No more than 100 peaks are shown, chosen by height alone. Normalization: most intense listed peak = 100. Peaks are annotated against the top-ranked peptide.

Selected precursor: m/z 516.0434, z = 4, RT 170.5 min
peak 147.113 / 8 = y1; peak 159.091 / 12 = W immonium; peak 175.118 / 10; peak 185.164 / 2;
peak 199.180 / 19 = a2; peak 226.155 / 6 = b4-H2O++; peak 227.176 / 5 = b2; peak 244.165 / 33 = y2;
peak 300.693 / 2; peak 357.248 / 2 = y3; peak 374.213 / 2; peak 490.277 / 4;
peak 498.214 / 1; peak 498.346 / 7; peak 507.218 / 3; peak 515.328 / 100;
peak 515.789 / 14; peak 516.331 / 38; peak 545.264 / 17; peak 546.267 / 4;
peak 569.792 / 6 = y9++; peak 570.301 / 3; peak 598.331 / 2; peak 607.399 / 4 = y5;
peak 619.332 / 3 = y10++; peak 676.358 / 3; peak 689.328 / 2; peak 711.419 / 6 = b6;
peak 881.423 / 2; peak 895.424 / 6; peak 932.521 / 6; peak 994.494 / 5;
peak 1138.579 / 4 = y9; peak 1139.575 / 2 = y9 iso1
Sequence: IIKNNQIVDETWHLLPK (0.50) / IIKNNQLVDETWHLLPK (0.50)
The I/L forms fit the peaks equally well.
Neutral mass: 2060.144 Da

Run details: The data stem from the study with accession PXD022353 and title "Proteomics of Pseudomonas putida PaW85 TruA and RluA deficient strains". Source organism: Pseudomonas putida KT2440. Recorded for this sample: strain: PaW85 (KT2440 isogenic); material: whole cells; genotype: truA deletion; medium: M9 glucose + casamino acids; time: mid-log phase. Protease used: trypsin. These spectra were measured on LTQ Orbitrap XL.